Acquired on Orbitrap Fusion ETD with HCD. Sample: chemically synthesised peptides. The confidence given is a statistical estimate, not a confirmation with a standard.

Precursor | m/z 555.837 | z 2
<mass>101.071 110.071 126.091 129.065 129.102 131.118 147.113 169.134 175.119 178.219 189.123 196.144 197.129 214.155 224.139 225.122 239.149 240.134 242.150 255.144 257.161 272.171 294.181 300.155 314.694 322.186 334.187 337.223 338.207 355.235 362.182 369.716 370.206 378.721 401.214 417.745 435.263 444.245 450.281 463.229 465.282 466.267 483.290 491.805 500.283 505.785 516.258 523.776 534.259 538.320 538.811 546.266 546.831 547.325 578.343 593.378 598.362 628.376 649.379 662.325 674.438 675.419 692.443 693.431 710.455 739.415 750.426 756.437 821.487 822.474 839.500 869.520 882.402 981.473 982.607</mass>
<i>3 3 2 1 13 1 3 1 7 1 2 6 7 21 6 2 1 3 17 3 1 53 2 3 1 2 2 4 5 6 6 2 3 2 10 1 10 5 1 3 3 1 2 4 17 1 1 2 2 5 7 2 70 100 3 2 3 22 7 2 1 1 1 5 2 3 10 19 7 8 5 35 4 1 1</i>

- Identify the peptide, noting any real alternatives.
  QILQKVEPR, high, 99%

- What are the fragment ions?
  175.119 [y1] | 272.171 [y2] | 401.214 [y3] | 500.283 [y4] | 628.376 [y5] | 314.694 [y5++] | 756.437 [y6] | 378.721 [y6++] | 869.520 [y7] | 435.263 [y7++] | 982.607 [y8] | 491.805 [y8++] | 242.150 [b2] | 355.235 [b3] | 483.290 [b4] | 710.455 [b6] | 839.500 [b7] | 255.144 [y2-NH3] | 739.415 [y6-NH3] | 369.716 [y6-H2O++] | 370.206 [y6-NH3++] | 224.139 [b2-H2O] | 225.122 [b2-NH3] | 337.223 [b3-H2O] | 338.207 [b3-NH3] | 465.282 [b4-H2O] | 466.267 [b4-NH3] | 593.378 [b5-H2O] | 692.443 [b6-H2O] | 693.431 [b6-NH3] | 821.487 [b7-H2O] | 822.474 [b7-NH3] | 101.071 [a1] | 214.155 [a2] | 546.831 [p-H2O++] | 547.325 [p-NH3++] | 257.161 [internal QK]

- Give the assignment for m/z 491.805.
  Identity of m/z 491.805: y8++ - the last 8 residues (ILQKVEPR), charge 2+.

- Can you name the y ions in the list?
  y1, y2, y3, y4, y5, y6, y7 and y8.

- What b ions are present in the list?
  b2, b3, b4, b6 and b7.